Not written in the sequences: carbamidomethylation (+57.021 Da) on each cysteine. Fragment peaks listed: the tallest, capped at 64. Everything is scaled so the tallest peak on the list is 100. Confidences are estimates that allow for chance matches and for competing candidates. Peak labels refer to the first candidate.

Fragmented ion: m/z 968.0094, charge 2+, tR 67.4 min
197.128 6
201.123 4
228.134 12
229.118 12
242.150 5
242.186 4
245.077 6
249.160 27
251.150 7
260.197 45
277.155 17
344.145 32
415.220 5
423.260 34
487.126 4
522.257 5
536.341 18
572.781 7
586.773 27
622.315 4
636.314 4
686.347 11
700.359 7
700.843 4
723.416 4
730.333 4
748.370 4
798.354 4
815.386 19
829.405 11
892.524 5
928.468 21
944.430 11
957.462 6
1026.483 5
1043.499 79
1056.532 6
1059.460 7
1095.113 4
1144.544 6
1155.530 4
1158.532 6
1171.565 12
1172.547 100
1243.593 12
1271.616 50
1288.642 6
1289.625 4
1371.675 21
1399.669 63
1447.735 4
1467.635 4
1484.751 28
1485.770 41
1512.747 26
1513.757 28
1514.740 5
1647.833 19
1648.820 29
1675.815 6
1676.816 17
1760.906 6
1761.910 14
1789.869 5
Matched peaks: b10 (1172.55), b9 (1043.50), b12 (1399.67), b11 (1271.62), y2 (260.20), y3 (423.26), b3 (344.15), b13 isotope (1513.76), a13 (1484.75), b10++ (586.77), int(LY-CO) (249.16), b13 (1512.75), a12 (1371.68), b8 (928.47), b7 (815.39), y4 (536.34), int(LY) (277.16), b2 (229.12), int(VQ) (228.13), b14-H2O++ (829.41), b6 (686.35), b14 (1675.82), a10 (1144.54), int(DE) (245.08), b9-NH3 (1026.48), b9++ (522.26), int(QL) (242.15), y7 (892.52), b13-NH3++ (748.37), b10-NH3 (1155.53), b7-NH3 (798.35), y2-H2O (242.19), b11++ (636.31), a2 (201.12)
Proposed peptide: LDDVSRELDEVQLYLK [99%]
Mods: none | Elemental formula: C85H139N21O30 | Backbone bonds with an ion: 11 of 15 | Observed mass: 1934.004 Da

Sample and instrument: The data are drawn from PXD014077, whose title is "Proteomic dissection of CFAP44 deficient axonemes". Organism(s): Leishmania mexicana MHOM/GT/2001/U1103. Protease for the digest: trypsin. Which instrument and fragmentation? Q Exactive and HCD.